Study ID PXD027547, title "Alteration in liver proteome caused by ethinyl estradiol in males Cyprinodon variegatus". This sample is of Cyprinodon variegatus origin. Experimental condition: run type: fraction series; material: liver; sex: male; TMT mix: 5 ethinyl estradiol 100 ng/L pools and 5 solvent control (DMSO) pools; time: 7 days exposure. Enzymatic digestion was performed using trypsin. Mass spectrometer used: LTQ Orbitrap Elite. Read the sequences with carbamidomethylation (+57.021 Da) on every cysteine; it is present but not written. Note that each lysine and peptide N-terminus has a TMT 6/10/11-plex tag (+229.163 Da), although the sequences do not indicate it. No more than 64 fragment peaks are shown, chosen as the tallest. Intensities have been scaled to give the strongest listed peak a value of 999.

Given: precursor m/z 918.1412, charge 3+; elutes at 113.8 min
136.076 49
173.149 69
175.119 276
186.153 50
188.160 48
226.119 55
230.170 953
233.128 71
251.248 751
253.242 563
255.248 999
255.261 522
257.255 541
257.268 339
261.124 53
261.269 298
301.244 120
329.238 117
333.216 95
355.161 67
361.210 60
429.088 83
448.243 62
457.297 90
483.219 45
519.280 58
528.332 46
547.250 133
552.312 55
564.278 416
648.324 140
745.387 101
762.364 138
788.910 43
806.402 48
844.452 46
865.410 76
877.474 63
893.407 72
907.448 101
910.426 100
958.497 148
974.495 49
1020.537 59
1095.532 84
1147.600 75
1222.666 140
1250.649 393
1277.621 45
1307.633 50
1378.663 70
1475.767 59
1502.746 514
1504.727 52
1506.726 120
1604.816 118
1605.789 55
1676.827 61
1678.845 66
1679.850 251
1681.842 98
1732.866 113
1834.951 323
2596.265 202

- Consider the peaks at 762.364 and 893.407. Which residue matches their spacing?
  The separation is 131.043, consistent with methionine (M) at residue mass 131.040.

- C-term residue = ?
  Arginine, written R.

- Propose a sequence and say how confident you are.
    MSAENMKPQEQLTLEPYER (confident, 99%)

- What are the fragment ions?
  230.17 → whole tag
1502.75 → y_12
564.28 → y_4
1250.65 → b_7
175.12 → y_1
648.32 → b_4
1222.67 → a_7
762.36 → b_5
547.25 → y_4-NH3
1604.82 → b_10
1732.87 → b_11
907.45 → y_7
333.22 → a_1
865.41 → a_6
893.41 → b_6
355.16 → internal-PQE
448.24 → b_2
361.21 → b_1
1020.54 → y_8
1475.77 → b_9
519.28 → b_3
136.08 → imm(Y)
806.40 → y_6
483.22 → internal-PQEQ
Apparently also in the isolation window: VQACGVNPVETYIR, 2+, precursor 917.99. Ions: b_2 457.30, b_3 528.33, y_4 552.31, b_5 745.39, b_6 844.45, y_7 877.47, b_7 958.50, y_11 1307.63, y_13 1506.73